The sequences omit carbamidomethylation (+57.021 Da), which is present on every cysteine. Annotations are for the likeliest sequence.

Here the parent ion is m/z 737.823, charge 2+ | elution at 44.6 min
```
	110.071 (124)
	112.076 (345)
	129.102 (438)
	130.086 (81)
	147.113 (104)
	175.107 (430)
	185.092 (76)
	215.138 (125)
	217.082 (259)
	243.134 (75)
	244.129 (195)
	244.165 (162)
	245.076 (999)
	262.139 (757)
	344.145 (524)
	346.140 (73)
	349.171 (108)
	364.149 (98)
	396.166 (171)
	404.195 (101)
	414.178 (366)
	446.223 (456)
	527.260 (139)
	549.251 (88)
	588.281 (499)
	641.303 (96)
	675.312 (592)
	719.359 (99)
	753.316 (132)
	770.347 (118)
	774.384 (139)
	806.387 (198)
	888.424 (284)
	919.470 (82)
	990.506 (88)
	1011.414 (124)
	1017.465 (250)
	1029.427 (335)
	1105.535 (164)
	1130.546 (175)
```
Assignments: 110.07 is imm. H; 129.10 is y1-18; 130.09 is y1-17; 147.11 is y1; 244.13 is y2-18; 262.14 is y2; 349.17 is y3; 396.17 is b3-18; 414.18 is b3; 446.22 is y4; 527.26 is b4; 641.30 is b5; 753.32 is b6-17; 770.35 is b6; 1011.41 is b9-18; 1029.43 is b9
Shortlist:
* EFHLNESGDPSS(fo)K | 65%
* EFHLNESGDPSSK(fo) | 20%
Observed mass: 1473.631 Da

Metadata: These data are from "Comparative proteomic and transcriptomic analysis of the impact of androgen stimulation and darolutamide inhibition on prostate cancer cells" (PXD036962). The sample under study is from Homo sapiens. VCaP cells lysed in 5% SDS, trypsin digestion (S-trap), high-pH reverse phase fractionation into 6 fractions, 2 h nanoLC-MS/MS on Q Exactive Plus, label-free quantification with MaxQuant. The sample: strain: VCaP; material: prostate cancer cell line. Digestion enzyme: trypsin. Mass spectrometer: Q Exactive Plus. Fragmentation method: HCD.